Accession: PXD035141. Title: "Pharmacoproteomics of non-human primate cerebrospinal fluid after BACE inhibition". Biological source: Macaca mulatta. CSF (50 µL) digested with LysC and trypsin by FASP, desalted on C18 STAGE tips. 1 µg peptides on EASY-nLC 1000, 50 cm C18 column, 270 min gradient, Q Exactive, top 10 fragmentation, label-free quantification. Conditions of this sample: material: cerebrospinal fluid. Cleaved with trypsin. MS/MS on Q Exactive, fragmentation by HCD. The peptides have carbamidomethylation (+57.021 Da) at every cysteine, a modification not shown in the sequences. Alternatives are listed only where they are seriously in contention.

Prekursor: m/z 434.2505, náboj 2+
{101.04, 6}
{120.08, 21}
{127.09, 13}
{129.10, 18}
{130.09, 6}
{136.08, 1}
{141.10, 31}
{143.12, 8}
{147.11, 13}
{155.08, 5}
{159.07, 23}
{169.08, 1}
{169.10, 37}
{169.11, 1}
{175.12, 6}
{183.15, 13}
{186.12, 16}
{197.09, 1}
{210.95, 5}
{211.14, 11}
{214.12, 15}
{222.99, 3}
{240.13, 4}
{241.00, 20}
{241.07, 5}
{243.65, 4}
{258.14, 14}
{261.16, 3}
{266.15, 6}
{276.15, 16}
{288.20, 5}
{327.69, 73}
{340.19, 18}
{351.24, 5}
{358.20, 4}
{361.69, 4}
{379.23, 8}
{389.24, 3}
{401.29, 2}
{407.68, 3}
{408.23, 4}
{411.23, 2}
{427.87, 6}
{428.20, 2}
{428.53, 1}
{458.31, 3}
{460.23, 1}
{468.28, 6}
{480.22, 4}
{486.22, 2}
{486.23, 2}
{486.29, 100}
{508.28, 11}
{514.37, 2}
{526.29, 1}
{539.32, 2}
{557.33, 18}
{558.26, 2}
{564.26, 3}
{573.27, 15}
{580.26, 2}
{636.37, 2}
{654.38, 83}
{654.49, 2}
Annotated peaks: 147.11 -> y1 +K, 276.15 -> y2 +E, 389.24 -> y3 +I, 486.29 -> y4 +P, 243.65 -> y4^2+, 557.33 -> y5 +A, 654.38 -> y6 +P, 327.69 -> y6^2+, 101.04 -> b1 +(carb)-G, 214.12 -> b2 +L, 129.10 -> y1-18, 130.09 -> y1-17, 258.14 -> y2-18, 468.28 -> y4-18, 539.32 -> y5-18, 636.37 -> y6-18, 186.12 -> a2, 141.10 -> int PA-28, 169.10 -> int PA, 183.15 -> int LP-28, 211.14 -> int LP, 266.15 -> int PAP, 340.19 -> int PIE, 379.23 -> int LPAP, 411.23 -> int APIE, 508.28 -> int PAPIE
Possible peptides:
1. (carb)-GLPAPIEK (0.85)
Modifications: carbamylation on the N-terminus; Theoretical neutral mass: 866.4862 Da; Precursor mass error: +0.3 ppm; Intensity explained: 73%; Bond coverage: 7 of 7; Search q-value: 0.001; Neutral mass: 866.486 Da; Stretches of unproven order: none